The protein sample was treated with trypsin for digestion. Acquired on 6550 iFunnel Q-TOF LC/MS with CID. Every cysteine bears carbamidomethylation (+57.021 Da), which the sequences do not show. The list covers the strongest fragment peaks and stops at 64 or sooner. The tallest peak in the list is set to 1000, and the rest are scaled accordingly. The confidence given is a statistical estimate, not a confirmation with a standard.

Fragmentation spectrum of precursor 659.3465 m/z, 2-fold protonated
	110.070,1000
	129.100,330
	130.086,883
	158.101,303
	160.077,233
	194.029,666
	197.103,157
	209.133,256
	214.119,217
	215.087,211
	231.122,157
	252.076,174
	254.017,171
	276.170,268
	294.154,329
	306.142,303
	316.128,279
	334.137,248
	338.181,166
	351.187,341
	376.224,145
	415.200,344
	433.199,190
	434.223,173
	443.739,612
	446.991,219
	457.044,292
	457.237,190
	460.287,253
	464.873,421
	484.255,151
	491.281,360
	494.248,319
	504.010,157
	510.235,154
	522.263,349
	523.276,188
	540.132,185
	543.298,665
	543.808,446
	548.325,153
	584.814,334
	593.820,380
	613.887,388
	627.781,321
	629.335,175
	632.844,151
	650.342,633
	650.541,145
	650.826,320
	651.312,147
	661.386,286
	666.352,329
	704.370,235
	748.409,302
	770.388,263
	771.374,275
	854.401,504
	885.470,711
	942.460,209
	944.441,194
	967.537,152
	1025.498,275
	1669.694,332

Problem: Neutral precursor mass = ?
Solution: With 1.00728 as the proton mass, (m/z − 1.00728) × 2 = 1316.678 Da.

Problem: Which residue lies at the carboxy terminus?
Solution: Lysine [K].

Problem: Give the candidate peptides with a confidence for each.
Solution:
1. MTTVHSITATQK - 0.99

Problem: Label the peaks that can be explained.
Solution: 110.070 [imm(H)], 129.100 [y(1)-H2O], 130.086 [y(1)-NH3], 215.087 [b(2)-H2O], 306.142 [a(3)], 316.128 [b(3)-H2O], 334.137 [b(3)], 338.181 [int TVH], 376.224 [y(3)], 415.200 [b(4)-H2O], 484.255 [y(9)-NH3++], 522.263 [b(10)++], 543.298 [y(10)++], 584.814 [y(11)-H2O++], 593.820 [y(11)++], 650.342 [precursor-H2O++], 650.826 [precursor-NH3++], 661.386 [y(6)], 748.409 [y(7)], 770.388 [b(7)], 885.470 [y(8)], 942.460 [b(9)], 967.537 [y(9)-NH3], 1025.498 [b(10)-H2O]

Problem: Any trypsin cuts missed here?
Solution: Missed sites: 0.